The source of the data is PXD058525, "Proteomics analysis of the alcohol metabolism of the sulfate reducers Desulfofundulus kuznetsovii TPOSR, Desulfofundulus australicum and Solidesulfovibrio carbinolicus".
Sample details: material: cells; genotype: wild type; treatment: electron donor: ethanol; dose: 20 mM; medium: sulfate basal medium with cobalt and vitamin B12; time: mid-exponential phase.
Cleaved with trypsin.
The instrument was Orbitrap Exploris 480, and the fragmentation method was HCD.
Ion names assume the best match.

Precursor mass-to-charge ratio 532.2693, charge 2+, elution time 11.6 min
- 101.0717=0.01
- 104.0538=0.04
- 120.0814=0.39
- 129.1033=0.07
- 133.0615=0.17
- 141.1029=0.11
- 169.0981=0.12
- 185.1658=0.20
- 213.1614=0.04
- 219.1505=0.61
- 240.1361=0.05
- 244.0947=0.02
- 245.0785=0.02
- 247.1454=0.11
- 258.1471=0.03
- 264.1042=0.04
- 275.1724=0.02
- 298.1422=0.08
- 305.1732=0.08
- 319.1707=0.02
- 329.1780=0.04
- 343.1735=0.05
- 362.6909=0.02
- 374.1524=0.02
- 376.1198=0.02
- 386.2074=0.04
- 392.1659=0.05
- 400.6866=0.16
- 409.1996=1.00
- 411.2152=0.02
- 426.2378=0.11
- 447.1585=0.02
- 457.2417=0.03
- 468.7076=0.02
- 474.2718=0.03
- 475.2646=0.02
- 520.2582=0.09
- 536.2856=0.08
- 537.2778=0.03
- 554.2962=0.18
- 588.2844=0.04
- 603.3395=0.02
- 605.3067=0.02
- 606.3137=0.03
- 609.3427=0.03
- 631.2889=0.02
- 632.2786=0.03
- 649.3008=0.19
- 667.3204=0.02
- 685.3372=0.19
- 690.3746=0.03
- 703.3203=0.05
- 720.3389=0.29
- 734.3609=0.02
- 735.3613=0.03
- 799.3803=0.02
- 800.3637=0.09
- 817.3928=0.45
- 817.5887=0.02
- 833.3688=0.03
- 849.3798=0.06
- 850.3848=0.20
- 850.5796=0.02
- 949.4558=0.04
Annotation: 133.0615 = y1+ +N; 264.1042 = y2+ +M; 392.1659 = y3+ +Q; 520.2582 = y4+ +K; 649.3008 = y5+ +E; 720.3389 = y6+ +A; 817.3928 = y7+ +P; 409.1996 = y7++; 247.1454 = b2+ +FV; 374.1524 = y3-H2O+; 631.2889 = y5-H2O+; 632.2786 = y5-NH3+; 799.3803 = y7-H2O+; 800.3637 = y7-NH3+; 400.6866 = y7-NH3++; 219.1505 = a2+; 141.1029 = PA-CO internal; 169.0981 = PA internal; 240.1361 = EK-H2O internal; 258.1471 = EK internal; 298.1422 = PAE internal; 386.2074 = EKQ internal; 426.2378 = PAEK internal; 457.2417 = AEKQ internal; 554.2962 = PAEKQ internal; 685.3372 = PAEKQM internal; 101.0717 = imm Q; 104.0538 = imm M; 120.0814 = imm F
Matches:
  FVPAEKQMN, probability 99%
Source protein: Branched chain amino acid ABC transporter substrate-binding protein (C3Y92_10800, A0A4P6HKD2)
Precursor neutral mass: 1062.524 Da
Residues whose order the peaks leave open: F1-V2